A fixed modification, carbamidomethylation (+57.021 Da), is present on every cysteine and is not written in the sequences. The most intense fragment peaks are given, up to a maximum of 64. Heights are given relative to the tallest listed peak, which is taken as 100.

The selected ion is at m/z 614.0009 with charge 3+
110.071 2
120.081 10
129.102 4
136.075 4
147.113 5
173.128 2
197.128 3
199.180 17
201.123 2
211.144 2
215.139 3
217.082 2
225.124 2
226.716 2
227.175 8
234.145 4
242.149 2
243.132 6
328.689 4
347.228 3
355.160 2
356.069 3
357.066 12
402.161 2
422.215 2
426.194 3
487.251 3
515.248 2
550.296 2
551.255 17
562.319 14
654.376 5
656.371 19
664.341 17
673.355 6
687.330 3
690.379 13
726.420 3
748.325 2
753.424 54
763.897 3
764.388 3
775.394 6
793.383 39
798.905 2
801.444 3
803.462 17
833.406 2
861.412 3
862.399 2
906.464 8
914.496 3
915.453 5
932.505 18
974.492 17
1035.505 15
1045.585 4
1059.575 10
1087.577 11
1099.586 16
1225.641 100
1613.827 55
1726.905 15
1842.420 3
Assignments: nothing assigned
Peptide call: unidentified
Measured neutral mass: 1838.981 Da

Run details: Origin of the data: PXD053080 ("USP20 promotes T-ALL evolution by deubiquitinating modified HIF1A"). The biological source of the sample is Homo sapiens. Sample details: material: cell lysate immunoprecipitate; genotype: USP20-Flag overexpression; treatment: anti-Flag (USP20-Flag) pull-down. Enzyme used for proteolysis: trypsin. Instrument for these spectra: Orbitrap Exploris 480. Where isotope peaks gave a fragment's charge, it was converted to its singly charged m/z.